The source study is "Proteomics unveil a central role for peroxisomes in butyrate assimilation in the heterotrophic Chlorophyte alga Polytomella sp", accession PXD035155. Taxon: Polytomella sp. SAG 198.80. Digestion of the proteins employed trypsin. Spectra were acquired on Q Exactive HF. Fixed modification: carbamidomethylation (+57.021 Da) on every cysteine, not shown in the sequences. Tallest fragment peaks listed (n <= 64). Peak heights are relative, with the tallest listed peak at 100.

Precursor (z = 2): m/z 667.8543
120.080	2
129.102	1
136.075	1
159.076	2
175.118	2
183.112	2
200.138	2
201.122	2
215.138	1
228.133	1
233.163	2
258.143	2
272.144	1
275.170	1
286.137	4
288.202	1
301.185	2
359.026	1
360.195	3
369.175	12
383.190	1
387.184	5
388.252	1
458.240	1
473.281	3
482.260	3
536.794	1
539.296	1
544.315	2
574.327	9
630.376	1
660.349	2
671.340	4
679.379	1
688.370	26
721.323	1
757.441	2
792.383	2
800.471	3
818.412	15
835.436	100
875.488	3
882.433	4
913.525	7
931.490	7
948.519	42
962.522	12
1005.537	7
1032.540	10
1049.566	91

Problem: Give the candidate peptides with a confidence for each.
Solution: DAVTIFNTLANR
ID confidence: 99%

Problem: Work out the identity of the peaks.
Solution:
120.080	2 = imm. F
129.102	1 = ?
136.075	1 = ?
159.076	2 = a(2)
175.118	2 = y(1)
183.112	2 = int(VT-H2O)
200.138	2 = ?
201.122	2 = int(VT)
215.138	1 = int(TI)
228.133	1 = ?
233.163	2 = ?
258.143	2 = a(3)
272.144	1 = ?
275.170	1 = ?
286.137	4 = b(3)
288.202	1 = ?
301.185	2 = ?
359.026	1 = ?
360.195	3 = y(3)
369.175	12 = b(4)-H2O
383.190	1 = ?
387.184	5 = b(4)
388.252	1 = ?
458.240	1 = ?
473.281	3 = y(4)
482.260	3 = b(5)-H2O
536.794	1 = ?
539.296	1 = ?
544.315	2 = ?
574.327	9 = y(5)
630.376	1 = ?
660.349	2 = ?
671.340	4 = y(6)-NH3
679.379	1 = ?
688.370	26 = y(6)
721.323	1 = ?
757.441	2 = ?
792.383	2 = ?
800.471	3 = ?
818.412	15 = y(7)-NH3
835.436	100 = y(7)
875.488	3 = ?
882.433	4 = ?
913.525	7 = ?
931.490	7 = y(8)-NH3
948.519	42 = y(8)
962.522	12 = ?
1005.537	7 = ?
1032.540	10 = y(9)-NH3
1049.566	91 = y(9)

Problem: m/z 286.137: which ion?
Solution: m/z 286.137 is labelled b(3), which refers to the first 3 residues (DAV), charge 1+.

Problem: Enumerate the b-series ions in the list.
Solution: b3 and b4.